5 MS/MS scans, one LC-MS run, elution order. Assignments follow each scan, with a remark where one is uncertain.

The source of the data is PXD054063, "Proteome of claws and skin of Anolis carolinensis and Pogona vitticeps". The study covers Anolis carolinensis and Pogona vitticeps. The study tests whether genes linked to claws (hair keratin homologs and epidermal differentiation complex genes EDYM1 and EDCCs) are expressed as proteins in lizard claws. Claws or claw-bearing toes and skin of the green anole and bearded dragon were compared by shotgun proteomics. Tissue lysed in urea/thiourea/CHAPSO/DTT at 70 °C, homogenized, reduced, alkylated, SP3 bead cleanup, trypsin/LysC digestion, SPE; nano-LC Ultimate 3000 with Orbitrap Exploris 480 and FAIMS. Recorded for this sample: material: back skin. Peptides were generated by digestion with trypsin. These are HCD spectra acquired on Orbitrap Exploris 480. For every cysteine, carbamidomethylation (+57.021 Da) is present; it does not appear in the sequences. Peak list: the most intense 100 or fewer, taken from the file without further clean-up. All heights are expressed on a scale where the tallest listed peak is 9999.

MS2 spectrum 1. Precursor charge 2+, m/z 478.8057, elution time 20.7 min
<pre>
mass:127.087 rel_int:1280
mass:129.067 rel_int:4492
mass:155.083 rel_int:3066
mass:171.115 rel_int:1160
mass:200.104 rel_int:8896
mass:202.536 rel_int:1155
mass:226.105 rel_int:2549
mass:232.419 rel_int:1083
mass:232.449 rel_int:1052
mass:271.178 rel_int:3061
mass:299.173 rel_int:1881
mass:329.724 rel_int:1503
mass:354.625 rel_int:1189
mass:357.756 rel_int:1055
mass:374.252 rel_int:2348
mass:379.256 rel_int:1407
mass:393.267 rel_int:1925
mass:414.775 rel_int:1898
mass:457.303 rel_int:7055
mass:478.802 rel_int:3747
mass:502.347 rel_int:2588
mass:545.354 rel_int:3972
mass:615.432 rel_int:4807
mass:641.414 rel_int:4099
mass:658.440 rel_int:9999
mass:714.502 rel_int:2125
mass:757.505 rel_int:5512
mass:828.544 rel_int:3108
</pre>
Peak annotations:
mz,ion
374.252,y_3
545.354,y_4
658.440,y_5
329.724,y_5++
757.505,y_6
379.256,y_6++
828.544,y_7
414.775,y_7++
129.067,b_2
200.104,b_3
299.173,b_4
641.414,y_5-NH3
271.178,a_4
478.802,precursor++
171.115,int. AV
Rank 1: GAAVIK[+43.0058]ARK 0.85
Mass error: +4.3 ppm
Backbone bonds with an ion: 5 of 8
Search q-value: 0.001

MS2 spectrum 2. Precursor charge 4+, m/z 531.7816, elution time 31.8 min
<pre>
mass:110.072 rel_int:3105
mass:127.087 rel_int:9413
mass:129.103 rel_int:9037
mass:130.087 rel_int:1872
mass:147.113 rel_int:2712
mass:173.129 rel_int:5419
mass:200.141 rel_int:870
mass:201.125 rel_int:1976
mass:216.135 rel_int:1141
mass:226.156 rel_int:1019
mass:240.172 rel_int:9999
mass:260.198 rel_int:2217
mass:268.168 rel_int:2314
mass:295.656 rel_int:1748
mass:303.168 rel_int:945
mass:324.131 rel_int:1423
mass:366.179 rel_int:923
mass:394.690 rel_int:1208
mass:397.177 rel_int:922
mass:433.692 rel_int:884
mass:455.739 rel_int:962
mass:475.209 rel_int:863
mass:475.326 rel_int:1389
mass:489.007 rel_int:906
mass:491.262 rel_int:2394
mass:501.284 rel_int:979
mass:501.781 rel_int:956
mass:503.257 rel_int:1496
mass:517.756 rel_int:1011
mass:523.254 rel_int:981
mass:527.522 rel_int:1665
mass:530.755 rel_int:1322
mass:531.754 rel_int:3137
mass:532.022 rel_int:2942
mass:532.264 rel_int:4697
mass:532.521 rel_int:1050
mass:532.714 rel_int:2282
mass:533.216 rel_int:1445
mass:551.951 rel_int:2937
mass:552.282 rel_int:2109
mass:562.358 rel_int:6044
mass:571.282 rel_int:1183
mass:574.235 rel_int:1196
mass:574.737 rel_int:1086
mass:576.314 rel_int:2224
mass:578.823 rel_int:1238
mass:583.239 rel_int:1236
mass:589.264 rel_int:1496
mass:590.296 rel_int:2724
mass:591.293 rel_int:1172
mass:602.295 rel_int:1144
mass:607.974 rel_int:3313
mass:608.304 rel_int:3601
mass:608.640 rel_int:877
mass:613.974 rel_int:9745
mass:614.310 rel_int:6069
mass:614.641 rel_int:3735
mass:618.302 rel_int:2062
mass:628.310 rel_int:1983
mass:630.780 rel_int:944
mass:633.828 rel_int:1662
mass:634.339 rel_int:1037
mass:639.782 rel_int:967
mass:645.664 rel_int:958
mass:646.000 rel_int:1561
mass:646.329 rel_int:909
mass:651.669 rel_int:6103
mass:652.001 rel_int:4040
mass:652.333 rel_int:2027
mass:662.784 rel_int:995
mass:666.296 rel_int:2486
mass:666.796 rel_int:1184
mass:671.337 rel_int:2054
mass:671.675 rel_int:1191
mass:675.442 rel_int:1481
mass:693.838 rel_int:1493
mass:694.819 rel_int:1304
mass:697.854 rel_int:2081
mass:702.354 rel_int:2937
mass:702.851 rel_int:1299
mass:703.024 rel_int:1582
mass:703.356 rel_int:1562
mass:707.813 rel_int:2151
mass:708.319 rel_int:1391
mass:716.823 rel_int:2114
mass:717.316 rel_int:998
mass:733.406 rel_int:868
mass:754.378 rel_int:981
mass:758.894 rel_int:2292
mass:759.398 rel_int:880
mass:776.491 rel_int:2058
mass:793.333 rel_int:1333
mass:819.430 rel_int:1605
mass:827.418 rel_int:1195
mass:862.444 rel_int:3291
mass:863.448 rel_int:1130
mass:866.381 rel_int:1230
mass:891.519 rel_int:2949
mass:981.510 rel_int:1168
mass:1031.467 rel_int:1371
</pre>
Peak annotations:
mz,ion
147.113,y_1
260.198,y_2
475.326,y_4
562.358,y_5
675.442,y_6
776.491,y_7
891.519,y_8
578.823,y_10++
702.354,y_12++
129.103,y_1-H2O
130.087,y_1-NH3
501.284,y_9-H2O++
693.838,y_12-NH3++
110.072,imm H
501.781,y_9-H2O++ isotope
702.851,y_12++ isotope
703.356,y_12++ 2nd isotope
Rank 1: KLTDYVCSHQDTLSSKLK as its M+1 isotope 0.99
Backbone bonds with an ion: 9 of 17
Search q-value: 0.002

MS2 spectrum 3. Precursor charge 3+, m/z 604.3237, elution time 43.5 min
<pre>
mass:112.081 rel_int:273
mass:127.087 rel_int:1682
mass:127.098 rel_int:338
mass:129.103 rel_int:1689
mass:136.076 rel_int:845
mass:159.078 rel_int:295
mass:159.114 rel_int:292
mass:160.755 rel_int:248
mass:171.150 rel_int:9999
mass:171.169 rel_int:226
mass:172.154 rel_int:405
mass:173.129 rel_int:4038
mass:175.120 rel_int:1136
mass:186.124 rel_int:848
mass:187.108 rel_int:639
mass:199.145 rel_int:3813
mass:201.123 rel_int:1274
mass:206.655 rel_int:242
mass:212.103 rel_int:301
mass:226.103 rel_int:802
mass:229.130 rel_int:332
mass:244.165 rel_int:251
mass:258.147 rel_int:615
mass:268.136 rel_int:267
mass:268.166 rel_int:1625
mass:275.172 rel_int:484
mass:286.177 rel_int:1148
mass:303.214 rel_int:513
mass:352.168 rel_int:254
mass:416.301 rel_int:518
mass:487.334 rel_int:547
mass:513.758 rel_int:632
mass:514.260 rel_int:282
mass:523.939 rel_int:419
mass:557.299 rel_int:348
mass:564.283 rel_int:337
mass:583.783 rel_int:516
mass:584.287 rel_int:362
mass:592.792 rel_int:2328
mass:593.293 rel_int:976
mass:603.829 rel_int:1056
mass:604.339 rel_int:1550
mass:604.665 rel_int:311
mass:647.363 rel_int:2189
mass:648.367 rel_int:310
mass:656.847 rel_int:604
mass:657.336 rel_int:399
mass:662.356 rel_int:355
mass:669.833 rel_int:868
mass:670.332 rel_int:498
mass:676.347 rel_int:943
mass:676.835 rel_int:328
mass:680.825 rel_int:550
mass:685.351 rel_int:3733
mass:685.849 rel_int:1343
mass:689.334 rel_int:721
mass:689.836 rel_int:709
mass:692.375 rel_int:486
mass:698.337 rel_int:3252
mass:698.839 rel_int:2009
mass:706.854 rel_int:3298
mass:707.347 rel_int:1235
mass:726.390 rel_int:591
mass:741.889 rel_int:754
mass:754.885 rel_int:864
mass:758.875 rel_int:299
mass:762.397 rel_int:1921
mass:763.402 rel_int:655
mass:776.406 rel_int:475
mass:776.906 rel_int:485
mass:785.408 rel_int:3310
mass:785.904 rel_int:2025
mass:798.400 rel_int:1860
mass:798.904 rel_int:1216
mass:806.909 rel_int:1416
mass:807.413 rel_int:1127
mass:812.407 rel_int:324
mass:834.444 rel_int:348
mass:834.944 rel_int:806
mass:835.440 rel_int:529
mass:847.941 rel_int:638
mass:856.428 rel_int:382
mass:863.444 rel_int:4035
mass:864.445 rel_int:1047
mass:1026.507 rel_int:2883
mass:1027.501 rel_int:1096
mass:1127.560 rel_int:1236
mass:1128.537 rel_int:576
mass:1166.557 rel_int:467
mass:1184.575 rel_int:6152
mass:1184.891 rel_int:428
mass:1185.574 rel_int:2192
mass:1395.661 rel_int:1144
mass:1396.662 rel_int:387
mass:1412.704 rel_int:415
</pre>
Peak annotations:
mz,ion
175.120,y_1
303.214,y_2
416.301,y_3
487.334,y_4
647.363,y_5
762.397,y_6
863.444,y_7
1026.507,y_8
513.758,y_8++
1127.560,y_9
564.283,y_9++
1184.575,y_10
592.792,y_10++
1412.704,y_12
706.854,y_12++
806.909,y_14++
199.145,b_2
286.177,b_3
1395.661,b_13
698.337,b_13++
754.885,b_14++
1166.557,y_10-H2O
583.783,y_10-H2O++
669.833,y_11-NH3++
798.400,y_14-NH3++
847.941,y_15-NH3++
268.166,b_3-H2O
689.334,b_13-H2O++
171.150,a_2
159.078,int. GT
159.114,int. VS-CO
173.129,int. SI-CO
187.108,int. VS
201.123,int. SI
229.130,int. GK[+43.0058]
258.147,int. SIG
136.076,imm Y
172.154,a_2 isotope
514.260,y_8++ isotope
584.287,y_10-H2O++ isotope
593.293,y_10++ isotope
648.367,y_5 isotope
670.332,y_11-NH3++ isotope
689.836,b_13-H2O++ isotope
698.839,b_13++ isotope
763.402,y_6 isotope
798.904,y_14-NH3++ isotope
807.413,y_14++ isotope
864.445,y_7 isotope
1185.574,y_10 isotope
1396.662,b_13 isotope
Rank 1: VVSIGK[+43.0058]GTYTDCAIKR 0.85
Mass error: +4.7 ppm
Backbone bonds with an ion: 13 of 15
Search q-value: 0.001

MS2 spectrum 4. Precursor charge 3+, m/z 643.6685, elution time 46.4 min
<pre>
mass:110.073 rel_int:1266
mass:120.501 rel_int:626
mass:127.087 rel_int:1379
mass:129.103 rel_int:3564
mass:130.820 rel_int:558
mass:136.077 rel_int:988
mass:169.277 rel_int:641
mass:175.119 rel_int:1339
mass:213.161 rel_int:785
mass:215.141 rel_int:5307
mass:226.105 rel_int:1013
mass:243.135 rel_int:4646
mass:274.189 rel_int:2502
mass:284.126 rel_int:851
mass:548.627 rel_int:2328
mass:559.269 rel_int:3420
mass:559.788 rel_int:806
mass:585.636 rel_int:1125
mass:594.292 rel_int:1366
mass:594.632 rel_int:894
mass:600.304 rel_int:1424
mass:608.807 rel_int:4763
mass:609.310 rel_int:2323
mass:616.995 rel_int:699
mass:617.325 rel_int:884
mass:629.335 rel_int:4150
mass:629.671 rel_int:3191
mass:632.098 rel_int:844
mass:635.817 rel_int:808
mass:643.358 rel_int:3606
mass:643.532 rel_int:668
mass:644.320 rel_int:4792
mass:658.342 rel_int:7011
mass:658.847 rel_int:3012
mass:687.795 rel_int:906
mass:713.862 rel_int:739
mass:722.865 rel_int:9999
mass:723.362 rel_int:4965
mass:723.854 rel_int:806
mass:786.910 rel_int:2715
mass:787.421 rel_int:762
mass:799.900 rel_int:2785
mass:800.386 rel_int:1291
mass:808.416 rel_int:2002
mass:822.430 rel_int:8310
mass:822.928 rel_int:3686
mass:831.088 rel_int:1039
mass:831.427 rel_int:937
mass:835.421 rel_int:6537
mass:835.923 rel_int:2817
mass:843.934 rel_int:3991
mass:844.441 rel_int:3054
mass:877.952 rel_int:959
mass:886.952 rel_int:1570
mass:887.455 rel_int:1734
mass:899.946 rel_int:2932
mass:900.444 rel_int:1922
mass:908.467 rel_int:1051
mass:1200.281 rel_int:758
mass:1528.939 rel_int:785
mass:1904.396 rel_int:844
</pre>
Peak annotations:
mz,ion
175.119,y_1
274.189,y_2
559.269,y_8++
608.807,y_9++
658.342,y_10++
722.865,y_11++
808.416,y_12++
843.934,y_13++
908.467,y_14++
243.135,b_2
877.952,b_14++
800.386,y_6-NH3
600.304,y_9-NH3++
713.862,y_11-H2O++
799.900,y_12-NH3++
835.421,y_13-NH3++
899.946,y_14-NH3++
215.141,a_2
110.073,imm H
136.077,imm Y
609.310,y_9++ isotope
658.847,y_10++ isotope
723.362,y_11++ isotope
835.923,y_13-NH3++ isotope
844.441,y_13++ isotope
900.444,y_14-NH3++ isotope
Rank 1: LEAK[+43.0058]EVVHYEEREVR 0.90
Mass error: +4.4 ppm
Backbone bonds with an ion: 9 of 14
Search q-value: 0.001

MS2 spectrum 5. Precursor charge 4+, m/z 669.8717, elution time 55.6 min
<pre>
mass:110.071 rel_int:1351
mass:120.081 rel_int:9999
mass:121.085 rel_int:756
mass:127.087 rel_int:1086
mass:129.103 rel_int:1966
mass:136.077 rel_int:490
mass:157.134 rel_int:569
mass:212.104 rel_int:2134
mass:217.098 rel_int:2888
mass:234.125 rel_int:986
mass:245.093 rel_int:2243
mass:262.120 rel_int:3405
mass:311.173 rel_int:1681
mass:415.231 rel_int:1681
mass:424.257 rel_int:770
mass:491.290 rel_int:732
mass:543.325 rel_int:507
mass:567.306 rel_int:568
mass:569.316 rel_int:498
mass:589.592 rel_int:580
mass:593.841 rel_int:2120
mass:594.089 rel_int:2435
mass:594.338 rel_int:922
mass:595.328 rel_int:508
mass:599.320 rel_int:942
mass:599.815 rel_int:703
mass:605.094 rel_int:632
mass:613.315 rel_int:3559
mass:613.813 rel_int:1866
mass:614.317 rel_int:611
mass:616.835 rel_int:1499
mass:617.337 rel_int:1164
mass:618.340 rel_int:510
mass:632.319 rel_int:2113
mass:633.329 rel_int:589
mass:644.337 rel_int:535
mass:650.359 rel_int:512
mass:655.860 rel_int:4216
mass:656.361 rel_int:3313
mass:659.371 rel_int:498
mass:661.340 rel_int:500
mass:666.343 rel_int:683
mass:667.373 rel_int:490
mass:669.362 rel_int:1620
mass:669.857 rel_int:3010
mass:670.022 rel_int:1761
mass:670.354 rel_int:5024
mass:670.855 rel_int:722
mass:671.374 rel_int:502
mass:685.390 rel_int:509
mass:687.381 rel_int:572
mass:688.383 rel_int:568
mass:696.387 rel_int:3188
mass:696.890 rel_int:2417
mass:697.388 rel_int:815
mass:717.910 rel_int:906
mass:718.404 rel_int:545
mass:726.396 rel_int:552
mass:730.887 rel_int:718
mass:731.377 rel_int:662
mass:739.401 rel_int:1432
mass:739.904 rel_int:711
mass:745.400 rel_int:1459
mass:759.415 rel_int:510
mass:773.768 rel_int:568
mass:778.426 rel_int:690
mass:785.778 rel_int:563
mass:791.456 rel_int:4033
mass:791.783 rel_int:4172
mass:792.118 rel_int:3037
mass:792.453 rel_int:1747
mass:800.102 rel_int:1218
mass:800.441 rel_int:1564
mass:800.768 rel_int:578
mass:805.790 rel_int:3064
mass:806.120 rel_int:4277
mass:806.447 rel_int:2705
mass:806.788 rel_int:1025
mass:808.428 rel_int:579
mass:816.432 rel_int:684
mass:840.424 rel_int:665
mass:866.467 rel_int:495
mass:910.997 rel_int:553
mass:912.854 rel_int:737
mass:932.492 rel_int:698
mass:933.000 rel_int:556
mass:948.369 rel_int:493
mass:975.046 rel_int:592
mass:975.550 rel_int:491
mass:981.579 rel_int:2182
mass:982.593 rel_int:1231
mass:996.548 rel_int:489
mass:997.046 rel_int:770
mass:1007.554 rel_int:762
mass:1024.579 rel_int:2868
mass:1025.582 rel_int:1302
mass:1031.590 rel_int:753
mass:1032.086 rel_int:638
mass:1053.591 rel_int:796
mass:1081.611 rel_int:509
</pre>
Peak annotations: no assignments
Rank 1: not identified